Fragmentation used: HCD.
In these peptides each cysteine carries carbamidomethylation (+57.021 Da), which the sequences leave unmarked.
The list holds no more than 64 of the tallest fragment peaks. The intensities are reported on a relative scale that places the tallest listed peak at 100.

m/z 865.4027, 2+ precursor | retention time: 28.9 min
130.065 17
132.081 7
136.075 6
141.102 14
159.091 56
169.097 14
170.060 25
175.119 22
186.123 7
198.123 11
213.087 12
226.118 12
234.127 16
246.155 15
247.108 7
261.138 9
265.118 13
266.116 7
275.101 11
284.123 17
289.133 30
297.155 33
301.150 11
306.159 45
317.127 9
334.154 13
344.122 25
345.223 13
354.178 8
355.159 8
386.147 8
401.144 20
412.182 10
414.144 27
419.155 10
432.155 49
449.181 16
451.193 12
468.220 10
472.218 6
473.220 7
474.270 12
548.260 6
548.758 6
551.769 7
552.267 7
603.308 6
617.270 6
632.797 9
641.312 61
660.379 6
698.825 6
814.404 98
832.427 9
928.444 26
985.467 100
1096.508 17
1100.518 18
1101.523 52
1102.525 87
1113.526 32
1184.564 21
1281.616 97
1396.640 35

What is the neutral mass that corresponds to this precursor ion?
That works out to 1728.791 Da: (m/z − 1.00728) × 2.

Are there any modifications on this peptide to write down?
Modifications to report: none.

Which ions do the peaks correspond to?
175.12 -> y1 +R, 246.16 -> y2 +A, 345.22 -> y3 +V, 474.27 -> y4 +E, 603.31 -> y5 +E, 814.40 -> y7 +PN, 928.44 -> y8 +N, 985.47 -> y9 +G, 1113.53 -> y10 +Q, 1184.56 -> y11 +A, 1281.62 -> y12 +P, 641.31 -> y12^2+, 1396.64 -> y13 +D, 698.83 -> y13^2+, 334.15 -> b2 +WF, 449.18 -> b3 +D, 617.27 -> b5 +PA, 1096.51 -> y10-17, 548.26 -> y10-18^2+, 548.76 -> y10-17^2+, 632.80 -> y12-17^2+, 306.16 -> a2, 141.10 -> int PA-28, 169.10 -> int PA, 213.09 -> int DP, 284.12 -> int DPA, 297.16 -> int PAQ, 354.18 -> int PAQG, 412.18 -> int DPAQ, 468.22 -> int PAQGN, 159.09 -> W immonium

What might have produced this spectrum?
WFDPAQGNPNEEVAR
Match confidence: confident, 99%